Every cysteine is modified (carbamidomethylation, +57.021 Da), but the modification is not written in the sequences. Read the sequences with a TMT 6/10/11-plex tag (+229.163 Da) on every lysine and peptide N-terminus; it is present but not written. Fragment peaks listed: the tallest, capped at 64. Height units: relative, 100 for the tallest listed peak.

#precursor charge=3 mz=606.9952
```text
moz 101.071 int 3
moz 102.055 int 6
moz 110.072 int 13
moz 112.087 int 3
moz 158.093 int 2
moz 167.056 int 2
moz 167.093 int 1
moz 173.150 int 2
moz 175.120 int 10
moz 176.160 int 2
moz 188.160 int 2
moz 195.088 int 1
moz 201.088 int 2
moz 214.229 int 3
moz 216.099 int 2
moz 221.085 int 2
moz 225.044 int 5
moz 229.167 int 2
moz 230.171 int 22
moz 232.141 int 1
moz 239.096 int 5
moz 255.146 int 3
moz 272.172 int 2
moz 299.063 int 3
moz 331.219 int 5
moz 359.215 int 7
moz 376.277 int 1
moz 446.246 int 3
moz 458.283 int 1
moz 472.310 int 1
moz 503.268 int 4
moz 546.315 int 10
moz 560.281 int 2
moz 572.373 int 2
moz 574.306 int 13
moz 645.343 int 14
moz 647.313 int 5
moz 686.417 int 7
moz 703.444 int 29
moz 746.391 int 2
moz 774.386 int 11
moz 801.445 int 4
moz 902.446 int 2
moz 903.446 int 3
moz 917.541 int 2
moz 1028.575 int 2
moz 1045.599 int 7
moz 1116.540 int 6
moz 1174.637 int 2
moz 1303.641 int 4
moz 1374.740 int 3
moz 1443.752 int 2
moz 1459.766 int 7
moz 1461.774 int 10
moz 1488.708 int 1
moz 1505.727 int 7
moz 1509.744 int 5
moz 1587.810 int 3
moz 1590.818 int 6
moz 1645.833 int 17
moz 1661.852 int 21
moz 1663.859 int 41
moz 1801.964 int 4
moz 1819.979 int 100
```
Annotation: 101.071 (immonium Q); 102.055 (immonium E); 112.087 (immonium R-NH3); 158.093 (y1-NH3); 175.120 (y1); 216.099 (internal SGA); 230.171 (whole tag); 232.141 (y2); 331.219 (a1); 359.215 (b1); 446.246 (b2); 503.268 (b3); 572.373 (y3-NH3); 574.306 (b4); 645.343 (b5); 686.417 (y4-NH3); 703.444 (y4); 746.391 (a6); 774.386 (b6); 801.445 (y5-NH3); 902.446 (b7); 917.541 (y6); 1028.575 (y7-NH3); 1045.599 (y7); 1116.540 (b9); 1174.637 (y8); 1443.752 (y12-NH3)
Rank 1: ESGAAEQVDNKGR (0.99)
Mass error: +0.0 ppm | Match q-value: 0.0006 | Precursor neutral mass: 1817.964 Da | Stretches of unproven order: V8-D9, N10-K11

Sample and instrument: The analysed material came from Homo sapiens. Conditions of this sample: strain: iPSC line with NKX2-1 GFP and SFTPC tdTomato reporters; material: iPSC-derived alveolar epithelial type 2 cells; genotype: doxycycline-inducible KRAS G12D in AAVS1; extract: whole proteome; tmt mix: doxycycline vs vehicle. The peptides come from proteins digested with trypsin. Instrument for these spectra: Q Exactive HF-X. Fragment m/z values are singly charged equivalents where a charge could be assigned, and as recorded otherwise.